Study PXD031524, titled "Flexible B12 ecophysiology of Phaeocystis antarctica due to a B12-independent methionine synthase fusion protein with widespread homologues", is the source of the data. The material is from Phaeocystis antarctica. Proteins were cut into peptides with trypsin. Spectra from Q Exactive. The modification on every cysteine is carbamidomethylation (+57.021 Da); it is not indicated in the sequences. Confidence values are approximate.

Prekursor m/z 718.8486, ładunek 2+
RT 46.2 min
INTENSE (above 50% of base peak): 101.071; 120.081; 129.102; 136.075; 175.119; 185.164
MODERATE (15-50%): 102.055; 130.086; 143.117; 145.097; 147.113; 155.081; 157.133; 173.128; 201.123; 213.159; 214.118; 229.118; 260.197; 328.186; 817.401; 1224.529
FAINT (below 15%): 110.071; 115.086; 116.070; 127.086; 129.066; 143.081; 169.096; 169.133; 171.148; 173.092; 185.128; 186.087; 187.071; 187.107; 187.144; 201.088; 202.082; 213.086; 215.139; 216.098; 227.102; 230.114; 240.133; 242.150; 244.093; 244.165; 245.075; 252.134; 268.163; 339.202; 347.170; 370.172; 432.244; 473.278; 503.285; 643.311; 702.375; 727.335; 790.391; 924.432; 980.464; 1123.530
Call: VLDEYDQAAGDLK
Match probability: 99%
PTMs: none; Elemental formula: C62H97N15O24; Intensity explained: 48%; Bond coverage: 9 of 12; Measured neutral mass: 1435.683 Da; Residues the ladder does not order: V1-L2, Q7-A8, G10-D11
Identified fragments:
101.071	immonium Q
102.055	immonium E
129.102	y1-H2O
130.086	y1-NH3
136.075	immonium Y
147.113	y1
185.164	a2
213.159	b2
244.093	internal AGD
260.197	y2
328.186	b3
432.244	y4
503.285	y5
702.375	y7
817.401	y8
980.464	y9
1224.529	y11